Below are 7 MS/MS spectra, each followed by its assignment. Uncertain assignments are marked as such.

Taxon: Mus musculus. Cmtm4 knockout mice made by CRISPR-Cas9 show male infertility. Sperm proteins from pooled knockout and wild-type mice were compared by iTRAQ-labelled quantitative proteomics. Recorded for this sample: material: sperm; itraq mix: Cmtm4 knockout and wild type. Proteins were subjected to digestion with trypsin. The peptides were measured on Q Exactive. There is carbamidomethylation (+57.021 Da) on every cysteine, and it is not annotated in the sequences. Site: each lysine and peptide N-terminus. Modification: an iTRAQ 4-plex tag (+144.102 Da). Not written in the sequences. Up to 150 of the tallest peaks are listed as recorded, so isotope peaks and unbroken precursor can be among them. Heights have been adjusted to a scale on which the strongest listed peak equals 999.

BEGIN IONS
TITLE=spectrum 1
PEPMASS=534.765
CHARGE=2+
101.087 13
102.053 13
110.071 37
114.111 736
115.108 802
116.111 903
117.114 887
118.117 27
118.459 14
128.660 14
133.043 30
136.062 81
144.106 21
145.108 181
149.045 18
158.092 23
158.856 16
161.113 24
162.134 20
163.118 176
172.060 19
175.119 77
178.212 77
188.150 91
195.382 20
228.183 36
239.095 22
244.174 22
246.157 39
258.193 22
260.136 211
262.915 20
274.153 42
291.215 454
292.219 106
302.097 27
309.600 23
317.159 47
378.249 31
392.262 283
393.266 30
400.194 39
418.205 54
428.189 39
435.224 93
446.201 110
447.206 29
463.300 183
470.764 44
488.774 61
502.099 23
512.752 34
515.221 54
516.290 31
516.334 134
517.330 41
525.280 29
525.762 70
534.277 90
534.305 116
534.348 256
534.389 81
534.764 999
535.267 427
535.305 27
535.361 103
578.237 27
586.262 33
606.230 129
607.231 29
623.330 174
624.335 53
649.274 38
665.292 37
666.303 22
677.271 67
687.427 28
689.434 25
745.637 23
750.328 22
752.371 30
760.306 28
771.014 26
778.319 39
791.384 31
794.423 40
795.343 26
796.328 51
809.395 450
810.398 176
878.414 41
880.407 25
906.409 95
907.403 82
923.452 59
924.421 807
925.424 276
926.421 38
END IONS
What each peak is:
y(1)	291.22
y(2)	392.26
y(3)	463.30
y(4)	623.33
y(5)	752.37
y(6)	809.40
b(1)	260.14
b(2)	317.16
b(3)	446.20
b(4)	606.23
b(5)	677.27
b(6)	778.32
y(6)-H2O	791.38
b(3)-H2O	428.19
b(6)-H2O	760.31
a(3)	418.21
a(4)	578.24
a(5)	649.27
p-H2O^2	525.76
p^2	534.76
immonium C(cam)	133.04
intact tag	145.11
tag reporter	114.11
tag reporter	115.11
tag reporter	116.11
tag reporter	117.11
tag reporter+i	118.12
y(1)+i	292.22
y(2)+i	393.27
b(3)+i	447.21
p^2+i	535.27
b(4)+i	607.23
y(4)+i	624.34
y(6)+i	810.40
Likeliest peptide: N[+0.9840]GECATK
Posterior probability: 0.99
Calculated mass: 1067.5161 Da
Residues the ladder does not order: none

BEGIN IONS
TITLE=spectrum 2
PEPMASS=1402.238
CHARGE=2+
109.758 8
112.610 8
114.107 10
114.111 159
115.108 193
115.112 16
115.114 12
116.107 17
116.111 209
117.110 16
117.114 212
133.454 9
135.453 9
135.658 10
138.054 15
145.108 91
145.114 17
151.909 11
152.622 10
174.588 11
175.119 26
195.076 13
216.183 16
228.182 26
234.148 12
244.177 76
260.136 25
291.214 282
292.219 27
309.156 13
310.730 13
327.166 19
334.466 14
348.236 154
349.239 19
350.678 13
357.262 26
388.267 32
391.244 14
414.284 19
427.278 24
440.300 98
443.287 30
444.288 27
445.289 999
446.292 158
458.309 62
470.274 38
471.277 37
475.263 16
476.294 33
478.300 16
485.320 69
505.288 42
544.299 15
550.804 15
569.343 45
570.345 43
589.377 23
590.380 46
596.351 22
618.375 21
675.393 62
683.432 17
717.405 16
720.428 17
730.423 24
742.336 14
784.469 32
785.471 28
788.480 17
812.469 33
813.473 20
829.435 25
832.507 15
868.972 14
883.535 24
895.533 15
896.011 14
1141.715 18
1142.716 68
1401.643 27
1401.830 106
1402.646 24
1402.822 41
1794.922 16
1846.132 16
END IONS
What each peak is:
y(1)	291.21
y(2)	348.24
y(3)	445.29
y(6)	730.42
b(1)	244.18
b(2)	357.26
b(3)	458.31
b(6)	784.47
b(7)	883.54
y(3)-H2O	427.28
b(3)-H2O	440.30
a(1)	216.18
internal PTQ-H2O	309.16
internal PTQ	327.17
intact tag	145.11
tag reporter	114.11
tag reporter	114.11
tag reporter	115.11
tag reporter	115.11
tag reporter	115.11
tag reporter	116.11
tag reporter	116.11
tag reporter	117.11
tag reporter	117.11
y(1)+i	292.22
y(2)+i	349.24
y(3)+i	446.29
b(6)+i	785.47
Likeliest peptide: VLTPTQVM[+15.9949]NRPSSISWDGLDPGK picked at isotope +1
Posterior probability: 0.70
Runners-up: VLTPTQVMNRPSSISW[+15.9949]DGLDPGK picked at isotope +1 [0.10]; VLTPTQVMNRP[+15.9949]SSISWDGLDPGK picked at isotope +1 [0.10]
These differ only in where the modification sits.
Protein's organism: Mus musculus

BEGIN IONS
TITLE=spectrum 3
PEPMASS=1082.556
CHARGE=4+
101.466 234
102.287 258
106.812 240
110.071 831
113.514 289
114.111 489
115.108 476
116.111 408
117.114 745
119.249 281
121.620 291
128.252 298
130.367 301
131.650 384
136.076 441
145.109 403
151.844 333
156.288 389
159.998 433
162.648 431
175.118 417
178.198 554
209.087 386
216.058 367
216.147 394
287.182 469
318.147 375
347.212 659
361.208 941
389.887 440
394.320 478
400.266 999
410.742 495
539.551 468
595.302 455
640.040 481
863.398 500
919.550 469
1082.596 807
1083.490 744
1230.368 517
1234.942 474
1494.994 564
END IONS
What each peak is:
y(1)	175.12
b(1)	216.15
b(2)	287.18
b(3)	400.27
b(6)^2	361.21
b(7)^2	410.74
b(8)	919.55
immonium H	110.07
intact tag	145.11
tag reporter	114.11
tag reporter	115.11
tag reporter	116.11
tag reporter	117.11
Likeliest peptide: AALPSHVVTM[+15.9949]LDNFPTNLHPMSQLSAAITALNSESNFAR picked at isotope +1
Posterior probability: 0.30
Runners-up: AALPSHVVTMLDNFPTNLHPM[+15.9949]SQLSAAITALNSESNFAR picked at isotope +1 [0.15]; anything else [0.55]
These differ only in where the modification sits.

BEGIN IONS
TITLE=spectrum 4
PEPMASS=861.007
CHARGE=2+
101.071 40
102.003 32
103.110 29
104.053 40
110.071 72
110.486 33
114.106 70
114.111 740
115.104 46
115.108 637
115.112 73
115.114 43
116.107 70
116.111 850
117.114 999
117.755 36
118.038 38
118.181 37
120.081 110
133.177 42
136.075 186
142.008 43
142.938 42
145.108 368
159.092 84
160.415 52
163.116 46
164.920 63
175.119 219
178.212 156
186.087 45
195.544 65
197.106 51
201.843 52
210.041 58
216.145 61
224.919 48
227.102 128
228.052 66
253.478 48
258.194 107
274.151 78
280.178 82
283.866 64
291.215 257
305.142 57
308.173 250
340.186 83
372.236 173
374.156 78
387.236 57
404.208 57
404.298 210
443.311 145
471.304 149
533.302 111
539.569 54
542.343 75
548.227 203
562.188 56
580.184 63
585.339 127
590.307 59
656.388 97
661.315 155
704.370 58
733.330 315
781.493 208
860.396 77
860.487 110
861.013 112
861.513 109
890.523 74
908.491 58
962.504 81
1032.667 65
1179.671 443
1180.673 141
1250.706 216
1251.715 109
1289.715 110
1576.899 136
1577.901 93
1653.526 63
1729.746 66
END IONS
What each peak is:
y(1)	291.22
y(2)	404.30
y(5)	781.49
y(9)	1179.67
y(10)	1250.71
b(1)	258.19
b(2)	372.24
b(3)	471.30
b(4)	542.34
y(8)-NH3^2	533.30
a(3)	443.31
intact tag	145.11
tag reporter	114.11
tag reporter	114.11
tag reporter	115.10
tag reporter	115.11
tag reporter	115.11
tag reporter	115.11
tag reporter	116.11
tag reporter	116.11
tag reporter	117.11
y(9)+i	1180.67
y(10)+i	1251.72
Likeliest peptide: LNVAPVSDIIEIK with a sodium ion in place of a proton (+21.982 Da); the site is not settled
Posterior probability: 0.90
Protein's organism: Mus musculus

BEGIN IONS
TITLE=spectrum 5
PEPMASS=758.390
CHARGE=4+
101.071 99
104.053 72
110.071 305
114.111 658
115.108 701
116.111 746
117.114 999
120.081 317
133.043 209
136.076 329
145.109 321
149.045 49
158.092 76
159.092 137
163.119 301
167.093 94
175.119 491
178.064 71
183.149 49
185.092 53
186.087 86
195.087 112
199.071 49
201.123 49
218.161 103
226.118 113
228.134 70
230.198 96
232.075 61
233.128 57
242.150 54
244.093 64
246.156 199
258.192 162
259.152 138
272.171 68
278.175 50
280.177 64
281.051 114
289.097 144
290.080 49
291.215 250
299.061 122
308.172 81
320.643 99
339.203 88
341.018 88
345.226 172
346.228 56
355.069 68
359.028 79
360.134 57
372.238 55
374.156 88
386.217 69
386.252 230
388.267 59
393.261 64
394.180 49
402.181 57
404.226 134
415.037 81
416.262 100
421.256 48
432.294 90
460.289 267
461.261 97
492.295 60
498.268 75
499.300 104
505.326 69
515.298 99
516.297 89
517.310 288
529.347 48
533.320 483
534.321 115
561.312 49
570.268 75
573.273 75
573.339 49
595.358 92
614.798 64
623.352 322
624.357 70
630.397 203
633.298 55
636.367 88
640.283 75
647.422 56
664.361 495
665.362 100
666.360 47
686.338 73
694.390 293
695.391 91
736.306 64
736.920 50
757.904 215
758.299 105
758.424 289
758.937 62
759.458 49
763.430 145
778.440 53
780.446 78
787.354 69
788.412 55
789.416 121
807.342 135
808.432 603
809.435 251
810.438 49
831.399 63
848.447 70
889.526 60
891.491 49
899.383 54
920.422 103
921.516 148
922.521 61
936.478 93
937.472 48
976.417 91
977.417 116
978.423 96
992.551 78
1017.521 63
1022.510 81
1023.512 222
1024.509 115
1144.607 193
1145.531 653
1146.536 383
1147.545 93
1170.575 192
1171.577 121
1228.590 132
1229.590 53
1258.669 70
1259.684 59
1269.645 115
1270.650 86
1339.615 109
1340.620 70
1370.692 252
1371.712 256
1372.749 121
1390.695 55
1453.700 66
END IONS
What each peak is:
y(1)	175.12
y(6)	736.31
y(7)	807.34
y(8)	920.42
y(10)	1145.53
y(10)^2	573.27
y(12)	1339.62
b(1)	246.16
b(3)	460.29
b(4)	623.35
b(5)	694.39
b(6)	808.43
b(7)	921.52
b(8)	992.55
b(24)^2	1370.69
y(1)-NH3	158.09
a(1)	218.16
a(3)	432.29
a(4)	595.36
internal LGH	308.17
internal PQL	339.20
internal ACQ	360.13
internal CQL	402.18
internal LLGH	421.26
immonium Q	101.07
immonium H	110.07
immonium C(cam)	133.04
immonium Y	136.08
intact tag	145.11
tag reporter	114.11
tag reporter	115.11
tag reporter	116.11
tag reporter	117.11
b(4)+i	624.36
b(5)+i	695.39
b(6)+i	809.44
b(6)+2i	810.44
b(7)+i	922.52
y(10)+i	1146.54
y(10)+2i	1147.55
y(12)+i	1340.62
Likeliest peptide: TTLYANLAACQLLLGHPQLAAQSCDR picked at isotope +1
Posterior probability: 0.95
Calculated mass: 3028.5344 Da
Protein's organism: Mus musculus
Residues the ladder does not order: T2-L3, A9-L14, G15-H16, P17-Q18, A21-C24

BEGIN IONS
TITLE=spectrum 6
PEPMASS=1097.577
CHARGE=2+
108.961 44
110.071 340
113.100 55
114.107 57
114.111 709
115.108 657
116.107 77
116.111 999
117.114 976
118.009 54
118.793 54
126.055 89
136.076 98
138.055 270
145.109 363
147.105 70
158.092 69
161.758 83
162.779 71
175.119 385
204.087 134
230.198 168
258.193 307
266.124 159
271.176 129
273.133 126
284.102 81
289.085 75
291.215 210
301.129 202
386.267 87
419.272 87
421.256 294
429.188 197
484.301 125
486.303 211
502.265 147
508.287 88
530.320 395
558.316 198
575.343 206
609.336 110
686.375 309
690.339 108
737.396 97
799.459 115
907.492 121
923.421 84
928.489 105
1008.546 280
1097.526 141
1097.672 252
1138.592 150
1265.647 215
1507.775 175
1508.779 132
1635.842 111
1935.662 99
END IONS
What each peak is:
y(1)	175.12
y(4)	508.29
y(5)	609.34
y(6)	737.40
y(8)	907.49
y(9)	1008.55
y(11)	1265.65
y(13)	1507.78
y(14)	1635.84
b(1)	258.19
b(2)	421.26
b(3)	558.32
b(4)	686.38
b(5)	799.46
y(1)-NH3	158.09
y(2)-NH3	271.18
a(1)	230.20
a(3)	530.32
internal HQ	266.12
internal YH-CO	273.13
internal YH	301.13
internal YHQ	429.19
immonium H	110.07
immonium Y	136.08
intact tag	145.11
tag reporter	114.11
tag reporter	114.11
tag reporter	115.11
tag reporter	116.11
tag reporter	116.11
tag reporter	117.11
y(13)+i	1508.78
Likeliest peptide: LYHQLEQETGIQTGYLR picked at isotope +1
Posterior probability: 0.99
Calculated mass: 2192.1348 Da
Protein's organism: Mus musculus
Residues the ladder does not order: Q7-E8, G10-I11, G14-L16

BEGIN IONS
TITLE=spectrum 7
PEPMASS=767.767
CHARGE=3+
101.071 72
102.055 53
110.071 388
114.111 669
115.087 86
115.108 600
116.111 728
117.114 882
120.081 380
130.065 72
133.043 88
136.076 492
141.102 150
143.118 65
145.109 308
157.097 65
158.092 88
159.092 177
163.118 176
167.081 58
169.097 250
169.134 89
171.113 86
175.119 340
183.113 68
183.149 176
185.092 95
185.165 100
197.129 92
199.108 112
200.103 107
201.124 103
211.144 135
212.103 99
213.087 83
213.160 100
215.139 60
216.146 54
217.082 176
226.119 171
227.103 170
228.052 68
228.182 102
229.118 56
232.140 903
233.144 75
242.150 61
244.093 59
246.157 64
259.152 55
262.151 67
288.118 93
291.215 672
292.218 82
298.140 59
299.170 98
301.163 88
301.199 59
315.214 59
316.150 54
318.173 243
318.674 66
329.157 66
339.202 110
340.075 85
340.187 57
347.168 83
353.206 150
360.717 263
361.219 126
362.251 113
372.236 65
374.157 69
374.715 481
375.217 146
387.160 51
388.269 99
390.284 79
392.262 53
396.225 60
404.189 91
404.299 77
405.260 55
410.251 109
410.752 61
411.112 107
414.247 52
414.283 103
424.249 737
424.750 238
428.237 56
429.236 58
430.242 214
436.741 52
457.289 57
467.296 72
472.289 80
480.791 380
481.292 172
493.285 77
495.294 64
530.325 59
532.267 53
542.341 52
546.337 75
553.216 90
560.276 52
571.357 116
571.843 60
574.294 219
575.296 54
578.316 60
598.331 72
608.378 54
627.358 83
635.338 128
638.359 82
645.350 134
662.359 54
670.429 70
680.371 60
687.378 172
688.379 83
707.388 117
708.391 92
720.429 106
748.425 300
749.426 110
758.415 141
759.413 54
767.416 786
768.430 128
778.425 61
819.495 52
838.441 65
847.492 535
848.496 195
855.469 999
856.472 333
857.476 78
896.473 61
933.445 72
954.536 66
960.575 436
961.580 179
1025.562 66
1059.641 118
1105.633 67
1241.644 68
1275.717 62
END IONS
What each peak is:
y(1)	175.12
y(2)	232.14
y(3)	347.17
y(4)	404.19
y(6)	574.29
y(7)	687.38
y(8)	758.42
y(9)	855.47
y(9)^2	428.24
y(10)	954.54
y(13)	1241.64
b(1)	216.15
b(2)	353.21
b(4)	578.32
b(5)	635.34
b(5)^2	318.17
b(6)	748.43
b(6)^2	374.72
b(7)	847.49
b(7)^2	424.25
b(8)	960.58
b(8)^2	480.79
b(9)	1059.64
b(9)^2	530.33
b(11)	1275.72
b(11)^2	638.36
y(1)-NH3	158.09
y(3)-H2O	329.16
y(4)-NH3	387.16
y(9)-NH3	838.44
b(10)-H2O^2	571.84
a(6)	720.43
a(7)	819.50
internal PA-CO	141.10
internal GL-CO	143.12
internal PA	169.10
internal VP-CO	169.13
internal GL	171.11
internal VT-H2O	183.11
internal LV-CO	185.17
internal VP	197.13
internal VT	201.12
internal LV	213.16
internal TD	217.08
internal PQ	226.12
internal ALG	242.15
internal TDA	288.12
internal VTD-H2O	298.14
internal QGL	299.17
internal VTD	316.15
internal AVPA	339.20
internal PQGL	396.23
internal LVTD	429.24
internal PQGLV	495.29
internal PQGLVL	608.38
immonium Q	101.07
immonium H	110.07
intact tag	145.11
tag reporter	114.11
tag reporter	115.11
tag reporter	116.11
tag reporter	117.11
y(2)+i	233.14
b(5)^2+i	318.67
b(6)^2+i	375.22
b(7)^2+i	424.75
b(8)^2+i	481.29
y(6)+i	575.30
y(7)+i	688.38
b(6)+i	749.43
y(8)+i	759.41
b(7)+i	848.50
y(9)+i	856.47
y(9)+2i	857.48
b(8)+i	961.58
Likeliest peptide: AHPQGLVLVTDAVPALGLGN[+0.9840]GR picked at isotope +1
Posterior probability: 0.80
Runners-up: anything else [0.20]